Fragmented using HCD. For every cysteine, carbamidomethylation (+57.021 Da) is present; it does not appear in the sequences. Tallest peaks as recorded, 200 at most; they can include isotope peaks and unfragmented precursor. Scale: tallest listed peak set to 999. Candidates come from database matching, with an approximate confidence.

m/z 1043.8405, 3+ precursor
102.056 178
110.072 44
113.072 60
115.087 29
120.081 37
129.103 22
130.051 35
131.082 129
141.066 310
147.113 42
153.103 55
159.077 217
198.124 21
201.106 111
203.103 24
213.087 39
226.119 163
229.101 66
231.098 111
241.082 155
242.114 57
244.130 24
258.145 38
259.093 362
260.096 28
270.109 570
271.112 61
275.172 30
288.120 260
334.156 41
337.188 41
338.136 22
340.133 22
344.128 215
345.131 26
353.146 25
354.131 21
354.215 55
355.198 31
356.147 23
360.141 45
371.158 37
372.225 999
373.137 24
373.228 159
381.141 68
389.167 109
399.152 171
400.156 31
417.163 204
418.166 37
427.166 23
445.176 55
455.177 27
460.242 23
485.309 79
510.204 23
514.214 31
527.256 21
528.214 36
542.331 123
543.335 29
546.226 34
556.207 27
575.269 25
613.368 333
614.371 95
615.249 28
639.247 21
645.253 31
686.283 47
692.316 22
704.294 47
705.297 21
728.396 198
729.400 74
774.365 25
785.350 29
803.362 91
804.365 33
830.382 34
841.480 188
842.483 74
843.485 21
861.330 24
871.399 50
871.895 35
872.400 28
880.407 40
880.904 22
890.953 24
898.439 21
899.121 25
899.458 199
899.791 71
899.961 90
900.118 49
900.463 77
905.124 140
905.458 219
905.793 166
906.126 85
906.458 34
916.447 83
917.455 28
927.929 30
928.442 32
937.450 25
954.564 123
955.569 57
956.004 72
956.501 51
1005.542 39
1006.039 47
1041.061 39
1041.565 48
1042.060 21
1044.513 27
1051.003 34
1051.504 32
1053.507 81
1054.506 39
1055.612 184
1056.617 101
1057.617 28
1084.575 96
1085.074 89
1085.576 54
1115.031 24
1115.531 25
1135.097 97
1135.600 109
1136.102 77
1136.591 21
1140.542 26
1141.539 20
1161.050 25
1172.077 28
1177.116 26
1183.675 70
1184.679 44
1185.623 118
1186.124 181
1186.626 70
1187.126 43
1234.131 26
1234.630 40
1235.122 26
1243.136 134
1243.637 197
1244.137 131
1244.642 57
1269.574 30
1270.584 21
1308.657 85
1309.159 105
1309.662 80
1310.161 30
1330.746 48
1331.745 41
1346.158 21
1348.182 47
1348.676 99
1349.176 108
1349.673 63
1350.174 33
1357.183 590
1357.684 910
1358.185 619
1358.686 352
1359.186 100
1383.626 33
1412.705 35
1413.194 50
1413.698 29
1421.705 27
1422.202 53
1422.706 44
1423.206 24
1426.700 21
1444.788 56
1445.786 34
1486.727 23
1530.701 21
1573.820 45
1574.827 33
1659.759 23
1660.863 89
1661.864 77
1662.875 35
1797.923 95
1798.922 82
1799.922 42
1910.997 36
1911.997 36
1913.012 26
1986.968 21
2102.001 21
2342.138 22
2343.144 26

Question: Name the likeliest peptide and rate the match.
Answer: GTEEPMDTTSAVIHSENFQTLLDAGLPQK
Probability: 99%
Runners-up: n/a

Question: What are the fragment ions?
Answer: {"372.23": "y(3)", "1357.68": "y(25)^2+ isotope", "1358.19": "y(25)^2+ 2nd isotope", "1357.18": "y(25)^2+", "270.11": "b(3)-H2O", "259.09": "int. EE", "1358.69": "y(25)^2+ 3rd isotope", "613.37": "y(6)", "141.07": "b(2)-H2O", "288.12": "b(3)", "159.08": "b(2)", "344.13": "int. PMD", "417.16": "b(4)", "899.46": "y(16)^2+", "728.40": "y(7)", "1243.64": "y(23)^2+ isotope", "841.48": "y(8)", "1055.61": "y(10)", "1186.12": "y(22)^2+ isotope", "102.06": "immonium E", "399.15": "b(4)-H2O", "226.12": "int. PQ", "373.23": "y(3) isotope", "241.08": "int. EE-H2O", "1243.14": "y(23)^2+", "1244.14": "y(23)^2+ 2nd isotope", "131.08": "a(2)", "542.33": "y(5)", "954.56": "y(9)", "1185.62": "y(22)^2+", "201.11": "int. PM-CO", "231.10": "int. TE", "1135.60": "y(21)^2+ isotope", "389.17": "a(4)", "1349.18": "y(25)-NH3^2+ isotope", "1309.16": "y(24)^2+ isotope", "1056.62": "y(10) isotope", "1348.68": "y(25)-NH3^2+", "1135.10": "y(21)^2+", "1084.58": "y(20)^2+", "614.37": "y(6) isotope", "1797.92": "y(16)", "899.96": "y(16)^2+ isotope", "1660.86": "y(15)", "1085.07": "y(20)^2+ isotope", "1308.66": "y(24)^2+", "1798.92": "y(16) isotope", "1309.66": "y(24)^2+ 2nd isotope", "485.31": "y(4)", "1136.10": "y(21)^2+ 2nd isotope", "1661.86": "y(15) isotope", "900.46": "y(16)^2+ 2nd isotope", "842.48": "y(8) isotope", "729.40": "y(7) isotope", "956.00": "y(17)^2+", "1183.68": "y(11)", "1186.63": "y(22)^2+ 2nd isotope", "229.10": "int. PM", "1349.67": "y(25)-NH3^2+ 2nd isotope", "271.11": "b(3)-H2O isotope", "955.57": "y(9) isotope", "1244.64": "y(23)^2+ 3rd isotope", "1444.79": "y(13)", "354.22": "y(3)-H2O", "445.18": "int. PMDT", "1085.58": "y(20)^2+ 2nd isotope", "1422.20": "y(26)^2+ isotope", "956.50": "y(17)^2+ isotope", "1041.57": "y(19)^2+ isotope", "1330.75": "y(12)", "1348.18": "y(25)-H2O^2+", "1006.04": "y(18)^2+ isotope", "1573.82": "y(14)", "360.14": "int. TEE", "110.07": "immonium H", "1422.71": "y(26)^2+ 2nd isotope", "1184.68": "y(11) isotope", "1187.13": "y(22)^2+ 3rd isotope", "1799.92": "y(16) 2nd isotope", "147.11": "y(1)", "1331.75": "y(12) isotope", "1234.63": "y(23)-H2O^2+ isotope", "1041.06": "y(19)^2+", "1005.54": "y(18)^2+", "213.09": "int. TE-H2O", "258.15": "y(2)-NH3", "418.17": "b(4) isotope", "120.08": "immonium F", "1911.00": "y(17)", "1912.00": "y(17) isotope", "1662.88": "y(15) 2nd isotope", "1412.71": "y(26)-H2O^2+", "546.23": "int. PMDTT", "1445.79": "y(13) isotope", "1350.17": "y(25)-NH3^2+ 3rd isotope", "1574.83": "y(14) isotope", "400.16": "b(4)-H2O isotope", "514.21": "b(5)", "355.20": "y(3)-NH3", "645.25": "b(6)", "1310.16": "y(24)^2+ 3rd isotope", "275.17": "y(2)", "543.34": "y(5) isotope", "260.10": "int. EE isotope", "1057.62": "y(10) 2nd isotope", "1421.71": "y(26)^2+", "1177.12": "y(22)-NH3^2+", "345.13": "int. PMD isotope", "1234.13": "y(23)-H2O^2+", "1235.12": "y(23)-H2O^2+ 2nd isotope", "1913.01": "y(17) 2nd isotope", "890.95": "y(16)-NH3^2+", "861.33": "b(8)", "203.10": "int. TT", "1423.21": "y(26)^2+ 3rd isotope", "356.15": "int. EEP", "338.14": "int. EEP-H2O", "129.10": "y(1)-H2O", "198.12": "int. PQ-CO", "843.49": "y(8) 2nd isotope", "1042.06": "y(19)^2+ 2nd isotope"}

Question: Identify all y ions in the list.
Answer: y1, y2, y3, y4, y5, y6, y7, y8, y9, y10, y11, y12, y13, y14, y15, y16, y17, y18, y19, y20, y21, y22, y23, y24, y25 and y26.

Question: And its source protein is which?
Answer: Heterogeneous nuclear ribonucleoprotein Q (SYNCRIP, O60506), residues 10 to 38.